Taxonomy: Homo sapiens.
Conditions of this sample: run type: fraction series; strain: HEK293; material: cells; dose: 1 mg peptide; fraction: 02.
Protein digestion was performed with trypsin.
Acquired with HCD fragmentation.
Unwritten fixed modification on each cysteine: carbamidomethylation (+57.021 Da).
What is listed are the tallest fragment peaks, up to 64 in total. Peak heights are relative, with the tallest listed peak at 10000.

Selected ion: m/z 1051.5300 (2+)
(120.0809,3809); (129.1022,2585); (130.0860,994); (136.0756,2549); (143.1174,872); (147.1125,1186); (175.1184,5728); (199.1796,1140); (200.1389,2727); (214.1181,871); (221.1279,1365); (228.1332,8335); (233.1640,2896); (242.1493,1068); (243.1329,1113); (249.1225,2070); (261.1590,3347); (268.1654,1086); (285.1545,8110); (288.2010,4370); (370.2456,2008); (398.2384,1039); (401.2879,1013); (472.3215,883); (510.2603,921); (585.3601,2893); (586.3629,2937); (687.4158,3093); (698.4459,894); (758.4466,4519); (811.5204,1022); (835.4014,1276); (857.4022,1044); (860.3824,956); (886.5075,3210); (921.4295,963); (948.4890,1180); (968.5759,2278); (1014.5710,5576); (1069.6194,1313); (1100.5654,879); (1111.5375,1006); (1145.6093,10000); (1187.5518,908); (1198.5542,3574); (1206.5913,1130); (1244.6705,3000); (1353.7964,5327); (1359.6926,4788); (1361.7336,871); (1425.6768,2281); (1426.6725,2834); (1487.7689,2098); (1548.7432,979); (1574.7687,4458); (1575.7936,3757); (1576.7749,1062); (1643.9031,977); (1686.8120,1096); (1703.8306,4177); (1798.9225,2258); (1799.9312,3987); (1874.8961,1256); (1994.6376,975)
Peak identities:
mz,ion
175.1184,y1+ +R
288.2010,y2+ +L
401.2879,y3+ +I
472.3215,y4+ +A
586.3629,y5+ +N
687.4158,y6+ +T
758.4466,y7+ +A
886.5075,y8+ +Q
1014.5710,y9+ +Q
1145.6093,y10+ +M
1244.6705,y11+ +V
1359.6926,y12+ +D
1487.7689,y13+ +Q
1574.7687,y14+ +S
1703.8306,y15+ +E
228.1332,b2+ +NL
285.1545,b3+ +G
398.2384,b4+ +I
857.4022,b8+
1686.8120,y15-NH3+
1798.9225,y16-H2O+
510.2603,b5-NH3+
1198.5542,b11-NH3+
200.1389,a2+
370.2456,a4+
243.1329,int. IE
1799.9312,y16-H2O+ isotope
Candidate: NLGIESQDVMQQATNAILR as its M+1 isotope
Certainty: 90%
PTMs: none
Intensity explained: 60%
Bonds covered: 17 of 18
Taxon: Homo sapiens